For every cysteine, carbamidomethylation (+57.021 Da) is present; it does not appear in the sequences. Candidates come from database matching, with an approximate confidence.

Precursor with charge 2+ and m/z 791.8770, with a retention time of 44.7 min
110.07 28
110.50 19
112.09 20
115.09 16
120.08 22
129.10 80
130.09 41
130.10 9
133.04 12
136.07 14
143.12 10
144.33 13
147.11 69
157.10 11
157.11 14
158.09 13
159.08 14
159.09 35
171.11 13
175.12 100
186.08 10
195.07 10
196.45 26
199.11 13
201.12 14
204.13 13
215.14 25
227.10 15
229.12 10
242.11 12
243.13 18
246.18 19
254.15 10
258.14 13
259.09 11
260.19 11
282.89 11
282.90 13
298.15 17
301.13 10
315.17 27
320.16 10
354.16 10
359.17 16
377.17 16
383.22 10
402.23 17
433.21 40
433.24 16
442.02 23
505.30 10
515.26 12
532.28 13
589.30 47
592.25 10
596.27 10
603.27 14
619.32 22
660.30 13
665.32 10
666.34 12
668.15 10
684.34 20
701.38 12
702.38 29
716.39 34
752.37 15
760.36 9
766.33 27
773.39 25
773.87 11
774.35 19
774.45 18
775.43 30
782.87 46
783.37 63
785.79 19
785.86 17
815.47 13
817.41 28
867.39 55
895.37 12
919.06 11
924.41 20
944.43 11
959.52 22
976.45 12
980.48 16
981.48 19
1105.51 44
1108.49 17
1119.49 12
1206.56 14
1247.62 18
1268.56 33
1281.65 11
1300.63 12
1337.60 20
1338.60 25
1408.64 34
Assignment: ASRYPIEYPESDR
Match confidence: very high, 99%
Mods: none; Calculated monoisotopic mass: 1581.7423 Da; Error: -1.8 ppm; Bonds covered: 8 of 12; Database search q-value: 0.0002; From protein: PARP catalytic domain-containing protein (A0A671XHZ7); Location: 70-82; Taxon: Sparus aurata; Neutral mass: 1581.739 Da
Peaks accounted for: {"y1": 175.12, "precursor-18(2+) iso1": 783.37, "precursor-18(2+)": 782.87, "y9": 1105.51, "b12": 1408.64, "y10": 1268.56, "b7": 817.41, "b3": 315.17, "y6": 766.33, "imm. R-17": 112.09, "b8 iso1": 981.48, "b3-17": 298.15, "y3": 377.17, "y3-18": 359.17, "b8": 980.48, "b2": 159.08, "y1-18": 157.11, "imm. Y": 136.07, "y5": 603.27, "b10": 1206.56, "y1-17": 158.09, "y7": 895.37}

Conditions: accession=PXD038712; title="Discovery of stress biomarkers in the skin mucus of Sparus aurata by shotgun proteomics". The sample was obtained from Sparus aurata. The sample: material: skin mucus; treatment: hypoxia. The proteins underwent trypsin digestion. Spectra were acquired on Q Exactive.